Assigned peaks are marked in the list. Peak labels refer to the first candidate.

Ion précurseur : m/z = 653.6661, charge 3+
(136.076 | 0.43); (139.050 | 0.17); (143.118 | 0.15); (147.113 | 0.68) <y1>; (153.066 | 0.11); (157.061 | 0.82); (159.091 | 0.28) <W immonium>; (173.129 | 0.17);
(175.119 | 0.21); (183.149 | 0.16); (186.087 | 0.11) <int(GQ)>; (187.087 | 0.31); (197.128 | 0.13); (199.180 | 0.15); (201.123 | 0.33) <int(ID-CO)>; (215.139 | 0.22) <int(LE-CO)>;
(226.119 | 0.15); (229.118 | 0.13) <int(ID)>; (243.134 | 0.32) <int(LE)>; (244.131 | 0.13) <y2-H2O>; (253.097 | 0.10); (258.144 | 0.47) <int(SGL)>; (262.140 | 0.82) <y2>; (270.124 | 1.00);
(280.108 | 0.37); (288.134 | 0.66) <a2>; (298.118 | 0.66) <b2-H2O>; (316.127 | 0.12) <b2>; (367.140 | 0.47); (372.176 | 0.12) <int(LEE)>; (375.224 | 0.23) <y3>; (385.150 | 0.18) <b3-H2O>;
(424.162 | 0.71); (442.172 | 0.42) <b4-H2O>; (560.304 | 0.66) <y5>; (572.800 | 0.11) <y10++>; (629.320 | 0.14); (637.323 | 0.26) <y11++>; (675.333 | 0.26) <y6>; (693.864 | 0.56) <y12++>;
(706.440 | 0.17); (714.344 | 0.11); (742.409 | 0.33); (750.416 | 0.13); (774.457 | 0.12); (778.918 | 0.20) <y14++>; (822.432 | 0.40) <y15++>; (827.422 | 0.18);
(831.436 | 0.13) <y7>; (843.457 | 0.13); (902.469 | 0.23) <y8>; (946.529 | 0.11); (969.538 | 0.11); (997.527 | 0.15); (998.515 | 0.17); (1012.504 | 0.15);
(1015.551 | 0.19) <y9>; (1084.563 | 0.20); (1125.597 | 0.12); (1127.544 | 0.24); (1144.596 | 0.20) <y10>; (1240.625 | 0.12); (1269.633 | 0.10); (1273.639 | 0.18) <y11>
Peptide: EWSGLLEELARN(+0.98)GQIDK 98%
Calculated monoisotopic mass: 1957.9745 Da | Share of listed intensity explained: 52% | Backbone bonds with an ion: 13 of 16 | Source protein: ATP-dependent 6-phosphofructokinase, platelet type (PFKP, Q01813) | Location: 140-156 | Species: Homo sapiens | Observed mass: 1957.976 Da

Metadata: Sample source (organism): Homo sapiens. Recorded for this sample: material: cell line; strain: OVKATE. Proteolysis: trypsin. These are HCD spectra.